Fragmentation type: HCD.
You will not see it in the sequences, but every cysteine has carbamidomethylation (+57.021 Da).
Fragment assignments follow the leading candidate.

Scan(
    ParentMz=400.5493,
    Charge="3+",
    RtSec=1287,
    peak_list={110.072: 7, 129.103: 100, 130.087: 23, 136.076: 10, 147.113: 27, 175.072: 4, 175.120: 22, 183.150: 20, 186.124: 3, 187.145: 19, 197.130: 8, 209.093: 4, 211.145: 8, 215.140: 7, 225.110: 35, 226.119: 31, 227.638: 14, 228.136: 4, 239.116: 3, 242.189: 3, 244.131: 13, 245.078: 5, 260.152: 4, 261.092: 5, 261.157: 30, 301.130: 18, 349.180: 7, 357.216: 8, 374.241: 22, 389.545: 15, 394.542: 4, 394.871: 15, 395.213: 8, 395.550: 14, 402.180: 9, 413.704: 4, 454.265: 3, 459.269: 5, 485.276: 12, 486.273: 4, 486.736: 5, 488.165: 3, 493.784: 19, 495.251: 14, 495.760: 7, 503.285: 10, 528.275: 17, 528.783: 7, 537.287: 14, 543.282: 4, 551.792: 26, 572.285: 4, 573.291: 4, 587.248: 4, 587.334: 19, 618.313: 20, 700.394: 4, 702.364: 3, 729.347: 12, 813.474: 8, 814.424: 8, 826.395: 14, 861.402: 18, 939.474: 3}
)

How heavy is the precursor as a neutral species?
That works out to 1198.626 Da: (m/z − 1.00728) × 3.

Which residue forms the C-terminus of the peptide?
It is lysine (K).

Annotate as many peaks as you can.
y1 147.113, y2 261.157, y3 374.241, y4 503.285, y5 618.313, y7 861.402, y8++ 495.251, y9++ 551.792, b2 211.145, b4 454.265, b4++ 227.638, b6++ 349.180, b7 826.395, b7++ 413.704, b8 939.474, y1-H2O 129.103, y1-NH3 130.087, y2-NH3 244.131, y3-NH3 357.216, y4-H2O 485.276, y6-NH3 729.347, y8-NH3++ 486.736, y9-NH3++ 543.282, a2 183.150, parent-H2O+++ 394.542, parent-NH3+++ 394.871, internal-IN 228.136, internal-LK 242.189, internal-DE 245.078, internal-N[+0.9840]QDE 488.165

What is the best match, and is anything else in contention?
PLKN[+0.9840]QDEINK (good, 95%)

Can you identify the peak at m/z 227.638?
That's b4++ at m/z 227.638, in other words the first 4 residues (PLKN), charge 2+.

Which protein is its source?
Protein TFG (TFG, Q92734), residues 170 to 179.

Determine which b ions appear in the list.
b2, b4, b6, b7 and b8.